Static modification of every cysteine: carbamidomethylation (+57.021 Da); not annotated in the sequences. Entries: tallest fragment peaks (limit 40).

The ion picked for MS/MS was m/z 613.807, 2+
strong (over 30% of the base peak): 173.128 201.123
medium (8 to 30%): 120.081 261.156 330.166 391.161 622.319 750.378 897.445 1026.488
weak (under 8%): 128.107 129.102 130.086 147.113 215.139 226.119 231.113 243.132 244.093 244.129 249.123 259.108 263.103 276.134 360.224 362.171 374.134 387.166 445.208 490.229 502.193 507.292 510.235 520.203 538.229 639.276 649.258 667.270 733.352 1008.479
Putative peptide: SLEFQDFVNK
Estimated confidence: 0.99
Other contenders: none
Modified residues: none
Formula: C56H83N13O18
Calculated mass: 1225.5979 Da
Share of listed intensity explained: 88%
Cleavages seen: 8 of 9
Measured neutral mass: 1225.599 Da
Peptide ends: one end was not made by the enzyme
Residues the ladder does not order: S1-L2
Peaks accounted for: {"immonium F": 120.081, "y1-H2O": 129.102, "y1-NH3": 130.086, "y1": 147.113, "a2": 173.128, "b2": 201.123, "internal-LE-CO": 215.139, "internal-LE": 243.132, "internal-QD": 244.093, "y2-NH3": 244.129, "y2": 261.156, "internal-DF": 263.103, "internal-FQ": 276.134, "b3": 330.166, "y3": 360.224, "internal-DFV": 362.171, "internal-FQD": 391.161, "internal-QDFV": 490.229, "y4": 507.292, "internal-EFQD": 520.203, "internal-FQDF": 538.229, "y5": 622.319, "y6-NH3": 733.352, "y6": 750.378, "y7": 897.445, "y8-H2O": 1008.479, "y8": 1026.488}

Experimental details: This sample is of Homo sapiens origin. Sample details: strain: MOLM-14; material: cells; genotype: NRAS G12C; extract: multiplexed kinase inhibitor bead enrichment. Proteins were proteolysed with trypsin. Fragmentation: HCD; instrument: Q Exactive HF.